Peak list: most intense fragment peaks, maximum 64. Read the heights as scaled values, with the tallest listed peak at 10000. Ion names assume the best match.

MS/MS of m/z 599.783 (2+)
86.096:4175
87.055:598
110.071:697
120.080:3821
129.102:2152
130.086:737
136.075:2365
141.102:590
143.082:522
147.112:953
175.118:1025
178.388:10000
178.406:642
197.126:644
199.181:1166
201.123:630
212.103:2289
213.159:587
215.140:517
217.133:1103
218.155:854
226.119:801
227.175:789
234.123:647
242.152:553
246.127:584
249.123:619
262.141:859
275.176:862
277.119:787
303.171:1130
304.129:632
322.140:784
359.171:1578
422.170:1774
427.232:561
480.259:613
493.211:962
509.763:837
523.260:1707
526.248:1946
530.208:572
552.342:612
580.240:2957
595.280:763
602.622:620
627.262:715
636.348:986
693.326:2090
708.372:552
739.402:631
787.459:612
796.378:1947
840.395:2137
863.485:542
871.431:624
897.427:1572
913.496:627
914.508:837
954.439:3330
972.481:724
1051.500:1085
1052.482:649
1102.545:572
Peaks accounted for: y1 +K 147.112; y2 +D 262.141; y3 +C[Carbamidomethyl] 422.170; y4 +A 493.211; y5 +S 580.240; y6 +L 693.326; y7 +F 840.395; y8 +N 954.439; y9 +P 1051.500; y9++ 526.248; b3 +FPN 359.171; y1-H2O 129.102; y1-NH3 130.086; a2 217.133; L/I immonium 86.096; N immonium 87.055; F immonium 120.080
Best hit: FPNFLSAC[Carbamidomethyl]DK
Est. probability: 99%
Runners-up: none
Calculated monoisotopic mass: 1197.5488 Da | Specificity: one end was not made by the enzyme | Order not shown by the fragments: none

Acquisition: The sample was sourced from Homo sapiens. The sample: material: facial skin (microdermabrasion sample). Digested with trypsin. Measured on Orbitrap Fusion Lumos (HCD).